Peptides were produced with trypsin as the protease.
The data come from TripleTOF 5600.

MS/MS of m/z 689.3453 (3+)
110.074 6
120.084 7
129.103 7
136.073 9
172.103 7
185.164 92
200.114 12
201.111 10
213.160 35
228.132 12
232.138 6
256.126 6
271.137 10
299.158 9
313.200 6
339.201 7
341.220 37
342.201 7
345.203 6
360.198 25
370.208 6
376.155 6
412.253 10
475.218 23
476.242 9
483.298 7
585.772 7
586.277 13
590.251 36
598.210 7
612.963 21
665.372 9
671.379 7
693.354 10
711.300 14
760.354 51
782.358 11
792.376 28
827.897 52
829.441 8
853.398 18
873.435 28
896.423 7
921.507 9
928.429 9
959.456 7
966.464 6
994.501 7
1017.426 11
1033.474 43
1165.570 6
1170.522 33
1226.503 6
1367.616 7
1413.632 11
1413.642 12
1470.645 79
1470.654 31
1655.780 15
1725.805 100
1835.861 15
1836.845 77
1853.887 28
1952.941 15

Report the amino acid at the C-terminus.
It is arginine (R).

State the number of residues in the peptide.
It contains 19 residues.

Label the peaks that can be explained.
110.07 = Imm-H; 185.16 = a2+; 213.16 = b2+; 228.13 = VQ internal; 232.14 = y2+; 341.22 = b3+; 360.20 = y3+; 370.21 = VQAA internal; 412.25 = b4+; 475.22 = y4+; 483.30 = b5+; 585.77 = y10++; 590.25 = y5+; 760.35 = y7+; 792.38 = y14++; 827.90 = y15++; 873.44 = y8+; 1033.47 = y9+; 1170.52 = y10+; 1413.63 = y12+; 1470.65 = y13+; 1725.81 = y16+; 1835.86 = y17-H2O+; 1836.85 = y17-NH3+; 1853.89 = y17+; 1952.94 = y18+

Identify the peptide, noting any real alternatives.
{"IVQAAIGGWHC(cam)LAVDDQGR": "firm, 99%"}

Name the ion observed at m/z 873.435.
m/z 873.435 = y8+; the last 8 residues (LAVDDQGR), charge 1+.